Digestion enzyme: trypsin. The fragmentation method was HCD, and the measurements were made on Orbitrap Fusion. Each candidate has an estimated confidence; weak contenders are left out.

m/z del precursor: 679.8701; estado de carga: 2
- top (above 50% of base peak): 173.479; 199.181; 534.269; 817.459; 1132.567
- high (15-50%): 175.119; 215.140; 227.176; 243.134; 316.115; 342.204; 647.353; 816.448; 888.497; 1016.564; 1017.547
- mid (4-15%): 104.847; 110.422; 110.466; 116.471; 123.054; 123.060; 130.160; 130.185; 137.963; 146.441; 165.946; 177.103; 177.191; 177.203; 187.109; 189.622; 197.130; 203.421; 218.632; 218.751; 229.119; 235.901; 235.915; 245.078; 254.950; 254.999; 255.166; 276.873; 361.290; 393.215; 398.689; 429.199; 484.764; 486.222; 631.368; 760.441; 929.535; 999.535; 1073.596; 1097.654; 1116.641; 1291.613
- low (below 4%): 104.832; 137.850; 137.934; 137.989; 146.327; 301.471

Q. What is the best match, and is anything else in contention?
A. IIDEAGLLPFDR 99%

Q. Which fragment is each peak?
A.
* 175.119 = y1
* 199.181 = a2
* 227.176 = b2
* 229.119 = internal ID
* 245.078 = internal DE
* 316.115 = internal DEA
* 342.204 = b3
* 429.199 = internal IDEA
* 534.269 = y4
* 647.353 = y5
* 760.441 = y6
* 817.459 = y7
* 888.497 = y8
* 999.535 = y9-H2O
* 1017.547 = y9
* 1132.567 = y10
Looks chimeric with: ELVSLGQELELK, 2+, precursor 679.38. Ions: b2 243.134, y5 631.368, y7 816.448, y8 929.535, y9 1016.564